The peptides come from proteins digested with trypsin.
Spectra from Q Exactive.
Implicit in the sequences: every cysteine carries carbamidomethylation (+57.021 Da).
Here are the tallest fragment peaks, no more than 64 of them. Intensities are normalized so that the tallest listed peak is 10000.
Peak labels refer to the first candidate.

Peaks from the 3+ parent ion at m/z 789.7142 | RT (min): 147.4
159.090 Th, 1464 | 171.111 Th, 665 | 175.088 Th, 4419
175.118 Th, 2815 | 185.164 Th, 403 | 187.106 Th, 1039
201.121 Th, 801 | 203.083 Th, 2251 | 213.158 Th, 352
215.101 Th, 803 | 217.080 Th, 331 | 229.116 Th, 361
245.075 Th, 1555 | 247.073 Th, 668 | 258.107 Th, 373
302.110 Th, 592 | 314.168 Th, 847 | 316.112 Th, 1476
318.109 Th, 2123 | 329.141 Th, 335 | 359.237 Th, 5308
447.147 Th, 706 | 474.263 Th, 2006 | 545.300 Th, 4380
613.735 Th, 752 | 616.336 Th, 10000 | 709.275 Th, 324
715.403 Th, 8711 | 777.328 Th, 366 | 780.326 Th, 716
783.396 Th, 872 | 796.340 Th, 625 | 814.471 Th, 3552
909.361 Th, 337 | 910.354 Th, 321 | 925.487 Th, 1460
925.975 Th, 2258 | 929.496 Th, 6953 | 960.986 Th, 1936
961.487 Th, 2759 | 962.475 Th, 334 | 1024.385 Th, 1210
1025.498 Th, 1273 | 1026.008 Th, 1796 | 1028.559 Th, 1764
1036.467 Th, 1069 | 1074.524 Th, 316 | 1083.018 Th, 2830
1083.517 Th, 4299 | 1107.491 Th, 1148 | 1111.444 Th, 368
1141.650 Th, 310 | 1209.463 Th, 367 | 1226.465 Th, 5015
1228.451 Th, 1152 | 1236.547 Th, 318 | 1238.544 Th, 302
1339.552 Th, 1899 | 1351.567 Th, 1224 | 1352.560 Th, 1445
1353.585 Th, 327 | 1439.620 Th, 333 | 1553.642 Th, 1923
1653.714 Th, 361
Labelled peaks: {"159.090": "W immonium", "171.111": "internal VA", "175.088": "a2", "175.118": "y1", "185.164": "internal LV-CO", "187.106": "internal VD-CO", "203.083": "b2", "213.158": "internal LV", "215.101": "internal VD", "217.080": "internal DE-CO", "245.075": "internal DE", "247.073": "internal MD", "258.107": "internal EAG", "314.168": "internal VDV", "316.112": "internal DEA", "318.109": "b3", "329.141": "internal AADA", "359.237": "y3", "447.147": "b4", "474.263": "y4", "545.300": "y5", "616.336": "y6", "715.403": "y7", "783.396": "y14++", "814.471": "y8", "929.496": "y9", "960.986": "y18++", "961.487": "y18++ isotope", "1025.498": "y19++", "1026.008": "y19++ isotope", "1028.559": "y10", "1083.018": "y20++", "1083.517": "y20++ isotope", "1141.650": "y11", "1226.465": "b11", "1339.552": "b12", "1553.642": "b14"}
Assignment: AMDEAGNLTWDLVDVVAADAIR and a sodium ion in place of a proton (+21.982 Da), position not fixed by the fragments
ID confidence: 90%
Also possible: none found